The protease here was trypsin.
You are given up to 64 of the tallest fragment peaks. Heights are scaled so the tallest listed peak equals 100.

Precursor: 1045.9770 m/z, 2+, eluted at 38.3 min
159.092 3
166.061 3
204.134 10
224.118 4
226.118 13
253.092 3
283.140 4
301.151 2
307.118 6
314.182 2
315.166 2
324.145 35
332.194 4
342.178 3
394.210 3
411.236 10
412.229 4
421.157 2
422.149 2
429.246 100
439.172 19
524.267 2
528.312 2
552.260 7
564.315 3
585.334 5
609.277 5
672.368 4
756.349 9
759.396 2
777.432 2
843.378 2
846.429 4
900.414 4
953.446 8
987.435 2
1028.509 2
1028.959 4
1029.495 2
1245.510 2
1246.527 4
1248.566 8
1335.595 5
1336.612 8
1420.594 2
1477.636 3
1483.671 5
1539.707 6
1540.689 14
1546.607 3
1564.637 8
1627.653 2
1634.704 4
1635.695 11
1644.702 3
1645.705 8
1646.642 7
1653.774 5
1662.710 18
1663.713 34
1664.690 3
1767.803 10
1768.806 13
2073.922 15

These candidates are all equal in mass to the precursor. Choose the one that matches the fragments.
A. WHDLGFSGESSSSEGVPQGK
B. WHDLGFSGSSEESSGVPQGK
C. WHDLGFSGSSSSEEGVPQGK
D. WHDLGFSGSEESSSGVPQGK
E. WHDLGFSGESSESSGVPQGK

Pick D, WHDLGFSGSEESSSGVPQGK.

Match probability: 0.99
Fragment matches:
y_4: 429.25
b_2: 324.15
b_16+i: 1663.71
b_3: 439.17
b_16: 1662.71
y_18+i: 1768.81
internal-PQ: 226.12
y_2: 204.13
y_18: 1767.80
y_4-H2O: 411.24
b_6: 756.35
y_13: 1248.57
b_4: 552.26
y_16: 1539.71
y_14: 1335.60
y_6: 585.33
b_5: 609.28
y_7: 672.37
b_8: 900.41
a_16: 1634.70
y_3: 332.19
y_9: 846.43
internal-PQG: 283.14
b_16-H2O: 1644.70
internal-HD: 253.09
imm(W): 159.09
b_7: 843.38
y_8: 759.40
y_5: 528.31
y_3-H2O: 314.18
b_3-H2O: 421.16
b_9: 987.44
b_11: 1245.51
y_3-NH3: 315.17